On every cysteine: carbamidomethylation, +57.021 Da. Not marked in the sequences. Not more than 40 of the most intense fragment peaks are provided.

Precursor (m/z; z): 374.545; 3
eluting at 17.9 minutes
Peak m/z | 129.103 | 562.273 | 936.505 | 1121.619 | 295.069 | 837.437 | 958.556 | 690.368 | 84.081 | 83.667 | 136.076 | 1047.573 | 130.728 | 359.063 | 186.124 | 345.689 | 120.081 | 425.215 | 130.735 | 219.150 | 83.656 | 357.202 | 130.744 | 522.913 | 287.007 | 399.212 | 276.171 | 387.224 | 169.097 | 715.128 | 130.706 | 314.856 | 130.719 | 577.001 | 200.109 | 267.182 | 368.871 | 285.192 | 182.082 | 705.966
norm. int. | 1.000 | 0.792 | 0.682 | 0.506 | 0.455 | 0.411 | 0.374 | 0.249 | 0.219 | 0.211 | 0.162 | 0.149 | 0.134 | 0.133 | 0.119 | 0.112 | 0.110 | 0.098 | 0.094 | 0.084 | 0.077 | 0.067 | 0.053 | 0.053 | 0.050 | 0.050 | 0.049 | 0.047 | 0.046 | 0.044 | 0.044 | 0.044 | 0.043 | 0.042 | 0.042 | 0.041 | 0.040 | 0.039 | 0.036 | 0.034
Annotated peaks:
mz,ion
84.08,imm(K-NH3)
120.08,imm(F)
136.08,imm(Y)
169.10,b2-NH3
182.08,y1
186.12,b2
267.18,b3-H2O
276.17,int FK
285.19,b3
345.69,y5 2+
368.87,parent-NH3 3+
425.22,y3
562.27,y4
690.37,y5
837.44,y6
936.51,y7
1047.57,y8-NH3
1121.62,parent
Best candidate: GKVFKHRSY [0.99]
Molecular formula: C52H80N16O12
Calculated monoisotopic mass: 1120.6142 Da
Matched intensity: 55%
Cleavages seen: 6 of 8
Measured neutral mass: 1120.613 Da
Stretches of unproven order: G1-K2, R7-S8

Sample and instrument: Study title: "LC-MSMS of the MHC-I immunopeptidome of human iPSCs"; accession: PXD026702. Organism: Homo sapiens. Sample preparation did not include digestion with a protease. Measurements were performed with Q Exactive HF as the instrument.